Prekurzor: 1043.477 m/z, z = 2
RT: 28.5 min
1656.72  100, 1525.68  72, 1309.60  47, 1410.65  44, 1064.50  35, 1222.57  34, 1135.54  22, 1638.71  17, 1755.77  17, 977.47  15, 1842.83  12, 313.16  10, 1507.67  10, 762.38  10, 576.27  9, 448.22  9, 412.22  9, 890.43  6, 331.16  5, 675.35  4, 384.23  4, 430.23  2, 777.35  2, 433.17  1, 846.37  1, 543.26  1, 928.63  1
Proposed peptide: SGVSVMDTSSASSQSVQGSER (99%)
Mods: none
Monoisotopic mass: 2084.9280 Da
Matched intensity: 97%
Measured neutral mass: 2084.939 Da
Peptide ends: one end was not made by the enzyme
Order not fixed by the main ion series: S1-V3, G18-R21
Ions assigned:
m/z 331.16: b4
m/z 412.22: b5-H2O
m/z 430.23: b5
m/z 448.22: y4
m/z 543.26: b6-H2O
m/z 576.27: y5
m/z 675.35: y6
m/z 762.38: y7
m/z 777.35: b8
m/z 846.37: b9-H2O
m/z 890.43: y8
m/z 977.47: y9
m/z 1064.50: y10
m/z 1135.54: y11
m/z 1222.57: y12
m/z 1309.60: y13
m/z 1410.65: y14
m/z 1507.67: y15-H2O
m/z 1525.68: y15
m/z 1638.71: b17
m/z 1656.72: y16
m/z 1755.77: y17
m/z 1842.83: y18

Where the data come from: This sample is of Arabidopsis thaliana origin. The sample: strain: Col-0; time: 2.5 weeks growth; medium: soil, 16 hour photoperiod. The protease here was trypsin. Acquisition instrument: Q Exactive.